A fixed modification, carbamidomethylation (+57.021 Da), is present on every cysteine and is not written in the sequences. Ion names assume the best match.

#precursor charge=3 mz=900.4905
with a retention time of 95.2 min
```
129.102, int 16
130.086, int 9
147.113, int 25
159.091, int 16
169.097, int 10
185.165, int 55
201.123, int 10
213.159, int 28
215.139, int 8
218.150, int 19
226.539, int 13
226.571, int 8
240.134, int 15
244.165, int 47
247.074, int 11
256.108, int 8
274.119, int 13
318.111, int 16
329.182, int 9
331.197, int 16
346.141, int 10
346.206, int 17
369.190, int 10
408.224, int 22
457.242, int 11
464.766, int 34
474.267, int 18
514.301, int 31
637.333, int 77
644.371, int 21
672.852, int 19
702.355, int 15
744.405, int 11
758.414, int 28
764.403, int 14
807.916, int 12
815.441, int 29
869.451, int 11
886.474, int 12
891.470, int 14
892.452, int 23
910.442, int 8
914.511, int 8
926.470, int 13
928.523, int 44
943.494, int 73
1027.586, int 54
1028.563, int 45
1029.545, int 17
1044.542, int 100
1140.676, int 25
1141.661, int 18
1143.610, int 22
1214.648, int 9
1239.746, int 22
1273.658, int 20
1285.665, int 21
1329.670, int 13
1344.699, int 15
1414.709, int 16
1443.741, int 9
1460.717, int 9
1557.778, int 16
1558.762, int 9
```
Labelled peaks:
- 147.113: y1 +K
- 218.150: y2 +A
- 346.206: y3 +Q
- 474.267: y4 +Q
- 644.371: y6 +GL
- 758.414: y7 +N
- 886.474: y8 +Q
- 943.494: y9 +G
- 1044.542: y10 +T
- 1143.610: y11 +V
- 1214.648: y12 +A
- 1329.670: y13 +D
- 1460.717: y14 +M
- 213.159: b2 +LV
- 815.441: b8
- 408.224: b8²⁺
- 914.511: b9 +V
- 1027.586: b10 +L
- 514.301: b10²⁺
- 1140.676: b11 +L
- 1239.746: b12 +V
- 129.102: y1-H2O
- 130.086: y1-NH3
- 201.123: y2-NH3
- 329.182: y3-NH3
- 457.242: y4-NH3
- 869.451: y8-NH3
- 926.470: y9-NH3
- 185.165: a2
- 169.097: PA internal
- 240.134: PAA internal
- 247.074: MD internal
- 318.111: MDA internal
- 346.141: VMD internal
Sequence: LVPAAPHEVLLVMDAVTGQNGLQQAK - 99%
Modifications: none | Monoisotopic mass: 2698.4476 Da | Backbone bonds with an ion: 18 of 25 | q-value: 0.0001 | Protein's organism: Fervidobacterium pennivorans | Neutral mass: 2698.450 Da

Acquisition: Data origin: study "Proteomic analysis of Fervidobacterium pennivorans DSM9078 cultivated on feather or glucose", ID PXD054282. Sampled organism(s): Fervidobacterium pennivorans DSM 9078. The sample: strain: DSM 9078; genome: CP003260. Cleavage enzyme: trypsin. MS/MS acquired on Orbitrap Exploris 480.